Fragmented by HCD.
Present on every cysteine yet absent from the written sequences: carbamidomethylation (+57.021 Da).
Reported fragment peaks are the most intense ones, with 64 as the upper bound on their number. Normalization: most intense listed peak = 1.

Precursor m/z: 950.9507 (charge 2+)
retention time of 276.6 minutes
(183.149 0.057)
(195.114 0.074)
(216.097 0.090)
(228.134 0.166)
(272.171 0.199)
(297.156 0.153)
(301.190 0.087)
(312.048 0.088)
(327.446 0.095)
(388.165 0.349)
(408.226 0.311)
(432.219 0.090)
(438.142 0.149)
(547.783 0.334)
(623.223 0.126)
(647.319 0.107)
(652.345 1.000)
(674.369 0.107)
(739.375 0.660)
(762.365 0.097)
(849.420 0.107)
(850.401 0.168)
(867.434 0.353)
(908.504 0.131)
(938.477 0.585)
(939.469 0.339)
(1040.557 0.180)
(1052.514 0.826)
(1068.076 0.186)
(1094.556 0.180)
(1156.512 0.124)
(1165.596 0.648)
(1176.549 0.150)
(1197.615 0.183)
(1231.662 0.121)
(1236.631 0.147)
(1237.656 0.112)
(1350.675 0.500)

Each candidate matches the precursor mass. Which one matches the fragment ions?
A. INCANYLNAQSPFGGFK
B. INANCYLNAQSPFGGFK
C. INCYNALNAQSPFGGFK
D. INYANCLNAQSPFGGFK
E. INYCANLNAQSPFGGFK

C, INCYNALNAQSPFGGFK.

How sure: very high, 99%
Ions assigned: {"y6": 652.345, "y10": 1052.514, "y7": 739.375, "y11": 1165.596, "y9": 938.477, "y13": 1350.675, "y8": 867.434, "b3": 388.165, "y4": 408.226, "y8-NH3": 850.401, "b2": 228.134, "internal NCY": 438.142, "y12": 1236.631, "y8-H2O": 849.420, "internal QS": 216.097}